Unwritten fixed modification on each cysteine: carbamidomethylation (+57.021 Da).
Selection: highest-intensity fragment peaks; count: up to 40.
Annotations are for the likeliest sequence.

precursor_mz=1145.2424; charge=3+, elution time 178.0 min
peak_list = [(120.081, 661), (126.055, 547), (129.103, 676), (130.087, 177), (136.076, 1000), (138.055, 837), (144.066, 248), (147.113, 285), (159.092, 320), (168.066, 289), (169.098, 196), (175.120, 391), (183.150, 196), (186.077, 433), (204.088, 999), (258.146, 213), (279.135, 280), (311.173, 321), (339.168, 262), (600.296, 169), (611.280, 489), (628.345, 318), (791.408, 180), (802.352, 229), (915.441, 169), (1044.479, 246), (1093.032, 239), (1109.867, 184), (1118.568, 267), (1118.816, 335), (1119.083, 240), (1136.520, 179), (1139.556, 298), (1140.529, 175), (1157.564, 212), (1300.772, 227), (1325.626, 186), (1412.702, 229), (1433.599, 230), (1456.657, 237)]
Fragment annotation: 147.11 [y(1)], 600.30 [y(5)], 802.35 [y(7)], 915.44 [y(8)], 1044.48 [y(9)], 1157.56 [y(10)], 339.17 [b(3)], 611.28 [b(6)], 129.10 [y(1)-H2O], 130.09 [y(1)-NH3], 258.15 [y(2)-NH3], 1140.53 [y(10)-NH3], 311.17 [a(3)], 1139.56 [prec-NH3+++]
Proposed peptide: (pyro)-QNISNACGTIALVHSVANNTDIIELSDGHMQK
Confidence: high
Other contenders: none
Formula: C143H233N43O51S2 | Monoisotopic mass: 3432.6402 Da | Precursor error: +19.0 ppm | Matched intensity: 29% | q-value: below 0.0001 | From protein: Ubiquitin carboxyl-terminal hydrolase (101746072, E5EVW1) | Position in protein: 89-120 | Taxon: Bombyx mori | Precursor neutral mass: 3432.705 Da | Residues the ladder does not order: Q1-I3, S4-A6, C7-I22, S26-D27, G28-Q31

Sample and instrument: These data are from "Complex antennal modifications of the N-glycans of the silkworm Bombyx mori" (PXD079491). Origin (species): Bombyx mori. Silkworm proteins, HILIC-enriched and trypsin-digested in solution (or gel bands in-gel digested), run on an Ultimate 3000 nano-HPLC with PepMap precolumn and a Q Exactive HF by LC-MS/MS. Sample details: extract: HILIC glycopeptide enrichment, trypsin in-solution digest. The sample was digested using trypsin. Note that the data were acquired on Q Exactive HF with HCD fragmentation.